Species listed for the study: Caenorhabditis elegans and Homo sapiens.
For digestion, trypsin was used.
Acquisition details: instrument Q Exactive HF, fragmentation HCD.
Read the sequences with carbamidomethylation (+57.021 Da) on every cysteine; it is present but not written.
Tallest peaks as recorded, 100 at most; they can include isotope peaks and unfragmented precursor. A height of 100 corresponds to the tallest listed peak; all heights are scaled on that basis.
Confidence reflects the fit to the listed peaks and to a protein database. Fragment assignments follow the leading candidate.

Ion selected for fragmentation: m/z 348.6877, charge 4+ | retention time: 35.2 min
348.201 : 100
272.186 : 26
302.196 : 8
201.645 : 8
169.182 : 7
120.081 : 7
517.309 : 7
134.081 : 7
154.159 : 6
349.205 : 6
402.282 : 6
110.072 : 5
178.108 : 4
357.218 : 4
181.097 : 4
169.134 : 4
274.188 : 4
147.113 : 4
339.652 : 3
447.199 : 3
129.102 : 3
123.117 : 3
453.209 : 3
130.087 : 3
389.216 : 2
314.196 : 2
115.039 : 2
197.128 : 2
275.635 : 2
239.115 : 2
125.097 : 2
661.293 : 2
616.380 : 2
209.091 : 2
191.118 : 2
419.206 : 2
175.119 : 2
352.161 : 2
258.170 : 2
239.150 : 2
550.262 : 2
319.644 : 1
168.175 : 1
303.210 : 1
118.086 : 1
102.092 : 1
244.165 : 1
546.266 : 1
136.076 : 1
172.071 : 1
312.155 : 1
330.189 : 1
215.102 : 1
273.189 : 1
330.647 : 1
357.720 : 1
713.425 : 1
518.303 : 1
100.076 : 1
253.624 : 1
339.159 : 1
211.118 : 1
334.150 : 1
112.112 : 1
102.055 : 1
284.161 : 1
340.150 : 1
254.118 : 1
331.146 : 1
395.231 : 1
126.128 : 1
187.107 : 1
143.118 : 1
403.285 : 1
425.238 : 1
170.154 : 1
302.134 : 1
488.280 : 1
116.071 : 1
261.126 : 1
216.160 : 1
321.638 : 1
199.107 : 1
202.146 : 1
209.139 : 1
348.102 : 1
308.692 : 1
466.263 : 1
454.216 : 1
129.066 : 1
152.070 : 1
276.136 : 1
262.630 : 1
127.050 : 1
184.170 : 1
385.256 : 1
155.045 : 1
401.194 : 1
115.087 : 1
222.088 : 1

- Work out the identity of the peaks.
  147.113 y1; 303.210 y2; 402.282 y3; 201.645 y3++; 517.309 y4; 616.380 y5; 308.692 y5++; 713.425 y6; 357.218 y6++; 389.216 y10+++; 129.102 y1-H2O; 130.087 y1-NH3; 385.256 y3-NH3; 209.091 b2-H2O; 447.199 b4-H2O; 546.266 b5-H2O; 661.293 b6-H2O; 102.055 a1; 199.107 a2; 312.155 internal VDP; 352.161 internal HVD; 453.209 internal THVD; 550.262 internal PTHVD; 110.072 imm H; 202.146 y3++ M+1; 357.720 y6++ M+1; 403.285 y3 M+1; 454.216 internal THVD M+1

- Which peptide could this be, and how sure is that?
  EPTHVDPVDVRK
Confidence in the match: 99%